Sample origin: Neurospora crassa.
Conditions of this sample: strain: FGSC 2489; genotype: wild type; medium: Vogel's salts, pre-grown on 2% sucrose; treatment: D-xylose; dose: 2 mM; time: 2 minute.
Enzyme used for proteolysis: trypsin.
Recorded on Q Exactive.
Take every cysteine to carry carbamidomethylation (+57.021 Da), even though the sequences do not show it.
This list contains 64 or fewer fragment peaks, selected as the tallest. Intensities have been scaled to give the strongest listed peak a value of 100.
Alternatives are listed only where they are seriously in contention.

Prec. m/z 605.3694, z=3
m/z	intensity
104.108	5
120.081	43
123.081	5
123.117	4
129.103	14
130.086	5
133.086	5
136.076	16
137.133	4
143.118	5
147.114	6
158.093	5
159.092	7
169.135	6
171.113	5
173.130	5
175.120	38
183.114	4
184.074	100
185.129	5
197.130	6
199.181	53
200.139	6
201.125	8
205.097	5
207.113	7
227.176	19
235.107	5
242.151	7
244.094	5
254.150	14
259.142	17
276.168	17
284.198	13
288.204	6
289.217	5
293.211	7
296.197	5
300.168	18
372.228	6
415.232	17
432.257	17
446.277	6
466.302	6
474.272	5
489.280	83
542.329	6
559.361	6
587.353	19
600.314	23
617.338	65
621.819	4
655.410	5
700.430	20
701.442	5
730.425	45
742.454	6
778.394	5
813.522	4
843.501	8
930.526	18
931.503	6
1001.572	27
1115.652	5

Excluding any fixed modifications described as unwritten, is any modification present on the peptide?
No modification to report.

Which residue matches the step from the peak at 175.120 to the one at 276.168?
Observed 101.048, residue mass 101.048, matched to threonine (T).

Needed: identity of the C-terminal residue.
Arginine (R).

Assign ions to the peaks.
  120.081 F immonium
  143.118 int LG-28
  158.093 y1-17
  171.113 int LG
  173.130 int SL-28
  175.120 y1
  183.114 int SL-18
  185.129 int IA
  199.181 a2
  201.125 int SL
  205.097 int GF
  227.176 b2
  242.151 int LQ
  259.142 y2-17
  276.168 y2
  284.198 b3
  300.168 y6-18(2+)
  415.232 y4-17
  432.257 y4
  489.280 y5
  559.361 a6
  587.353 b6
  600.314 y6-17
  617.338 y6
  700.430 b7
  730.425 y7
  813.522 b8
  843.501 y8
  930.526 y9
  1001.572 y10

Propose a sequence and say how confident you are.
  LLGFVGLIASLLQGGVTR 0.99

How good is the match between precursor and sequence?
Using the theoretical m/z of 605.3681, one obtains an error of +2.1 ppm.

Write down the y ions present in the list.
y1, y2, y4, y5, y6, y7, y8, y9 and y10.